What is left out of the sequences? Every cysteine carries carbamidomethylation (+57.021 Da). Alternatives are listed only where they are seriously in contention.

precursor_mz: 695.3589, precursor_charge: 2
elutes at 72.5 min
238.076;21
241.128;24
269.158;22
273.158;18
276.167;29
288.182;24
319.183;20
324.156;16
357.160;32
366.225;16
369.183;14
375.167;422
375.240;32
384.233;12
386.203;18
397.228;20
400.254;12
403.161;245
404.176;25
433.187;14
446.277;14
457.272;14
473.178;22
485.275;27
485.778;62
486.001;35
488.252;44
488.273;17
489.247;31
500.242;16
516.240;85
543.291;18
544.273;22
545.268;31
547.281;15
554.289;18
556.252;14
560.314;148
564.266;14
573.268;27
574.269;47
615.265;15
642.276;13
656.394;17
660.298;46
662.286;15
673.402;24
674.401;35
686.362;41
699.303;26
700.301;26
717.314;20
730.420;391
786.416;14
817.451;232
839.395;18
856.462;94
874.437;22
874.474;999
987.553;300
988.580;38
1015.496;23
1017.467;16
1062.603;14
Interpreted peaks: 276.167 -> y2; 375.240 -> y3; 446.277 -> y4; 560.314 -> y5; 673.402 -> y6; 730.420 -> y7; 817.451 -> y8; 874.474 -> y9; 987.553 -> y10; 403.161 -> b4; 516.240 -> b5; 573.268 -> b6; 660.298 -> b7; 717.314 -> b8; 1015.496 -> b11; 543.291 -> y5-NH3; 856.462 -> y9-H2O; 485.275 -> y10-H2O^2; 485.778 -> y10-NH3^2; 642.276 -> b7-H2O; 699.303 -> b8-H2O; 700.301 -> b8-NH3; 375.167 -> a4; 488.252 -> a5; 545.268 -> a6; 686.362 -> precursor-H2O^2; 386.203 -> internal NAVT
Putative peptide: [Gln->pyro-Glu]-QSGFLGSGINAVTR (99%)
Modifications: cyclisation to pyroglutamate on the N-terminus
Elemental formula: C60H96N18O20
Mass error: -1.1 ppm
Share of listed intensity explained: 82%
Bond coverage: 9 of 13
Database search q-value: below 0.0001
Organism: Flavobacterium johnsoniae
Neutral mass: 1388.703 Da

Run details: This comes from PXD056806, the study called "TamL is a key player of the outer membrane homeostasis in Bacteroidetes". Biological source: Flavobacterium johnsoniae. Sample conditions: medium: CYE medium. Proteolysis was carried out with trypsin. Measurements were performed with timsTOF Pro as the instrument.